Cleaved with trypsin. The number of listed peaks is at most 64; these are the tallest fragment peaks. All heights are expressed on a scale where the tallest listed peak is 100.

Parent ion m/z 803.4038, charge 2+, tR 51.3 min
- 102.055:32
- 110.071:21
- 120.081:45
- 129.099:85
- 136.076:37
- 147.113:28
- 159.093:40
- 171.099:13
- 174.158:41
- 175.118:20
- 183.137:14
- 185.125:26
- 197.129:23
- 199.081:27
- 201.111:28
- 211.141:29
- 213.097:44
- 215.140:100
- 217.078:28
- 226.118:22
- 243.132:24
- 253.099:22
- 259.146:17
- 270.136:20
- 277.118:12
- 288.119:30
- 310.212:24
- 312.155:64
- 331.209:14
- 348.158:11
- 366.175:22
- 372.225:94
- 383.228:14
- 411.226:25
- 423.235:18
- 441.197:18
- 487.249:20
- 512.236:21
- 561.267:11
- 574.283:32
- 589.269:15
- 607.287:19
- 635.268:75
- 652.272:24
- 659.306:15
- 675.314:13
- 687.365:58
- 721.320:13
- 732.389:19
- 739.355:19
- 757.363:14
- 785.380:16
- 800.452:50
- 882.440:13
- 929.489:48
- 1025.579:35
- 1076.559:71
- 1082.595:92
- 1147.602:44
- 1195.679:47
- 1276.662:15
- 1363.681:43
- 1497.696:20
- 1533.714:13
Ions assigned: a1 (102.06), imm F (120.08), y1 (147.11), a2 (215.14), PQ internal (226.12), b2 (243.13), FE internal (277.12), SEA internal (288.12), b3-H2O (312.16), y3 (372.23), b4-H2O (441.20), y4 (487.25), b5-H2O (512.24), y5 (574.28), b6-H2O (659.31), y6 (687.37), y7 (800.45), y8 (929.49), y9 (1076.56), y10 (1147.60), y11 (1276.66), y12 (1363.68)
Possible peptides: {"EISEAFEILSDPQK": 0.99}
Elemental formula: C71H112N16O26
Calculated monoisotopic mass: 1604.7934 Da
Bond coverage: 11 of 13
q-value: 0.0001
Neutral mass: 1604.793 Da
Order taken from the database: E1-I2, P12-Q13